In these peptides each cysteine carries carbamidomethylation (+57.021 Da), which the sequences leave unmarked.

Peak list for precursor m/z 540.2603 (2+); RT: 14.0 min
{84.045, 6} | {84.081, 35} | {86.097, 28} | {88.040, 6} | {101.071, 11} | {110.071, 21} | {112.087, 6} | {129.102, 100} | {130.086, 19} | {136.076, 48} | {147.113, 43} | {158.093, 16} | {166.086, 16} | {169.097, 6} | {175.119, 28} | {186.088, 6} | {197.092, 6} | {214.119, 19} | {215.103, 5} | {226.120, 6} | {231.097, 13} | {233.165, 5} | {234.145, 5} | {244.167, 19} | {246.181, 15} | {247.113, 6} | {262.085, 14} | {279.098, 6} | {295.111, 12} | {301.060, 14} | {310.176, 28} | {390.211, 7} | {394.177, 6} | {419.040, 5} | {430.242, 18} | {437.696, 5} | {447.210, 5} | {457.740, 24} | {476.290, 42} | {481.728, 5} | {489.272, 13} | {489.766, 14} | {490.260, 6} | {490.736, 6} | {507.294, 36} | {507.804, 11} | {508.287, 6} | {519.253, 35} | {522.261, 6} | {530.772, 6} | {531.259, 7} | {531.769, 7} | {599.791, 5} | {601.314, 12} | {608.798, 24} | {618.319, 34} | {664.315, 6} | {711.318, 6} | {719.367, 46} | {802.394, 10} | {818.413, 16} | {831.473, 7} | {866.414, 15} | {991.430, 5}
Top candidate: VNM[+15.9949]TVENTR - 0.99
Modified residues: oxidation on M3
Calculated monoisotopic mass: 1078.5077 Da
Mass error: -1.5 ppm
Matched intensity: 23%
Bond coverage: 7 of 8
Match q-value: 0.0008
Order taken from the database: N7-T8
Annotated peaks:
m/z 84.045: Imm-E-H2O
m/z 112.087: Imm-R-NH3
m/z 158.093: y1-NH3
m/z 175.119: y1
m/z 197.092: b2-NH3
m/z 214.119: b2
m/z 390.211: y3
m/z 481.728: y8-H2O++
m/z 490.736: y8++
m/z 519.253: y4
m/z 531.259: precursor-H2O++
m/z 618.319: y5
m/z 719.367: y6
m/z 866.414: y7

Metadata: The sample was digested using trypsin.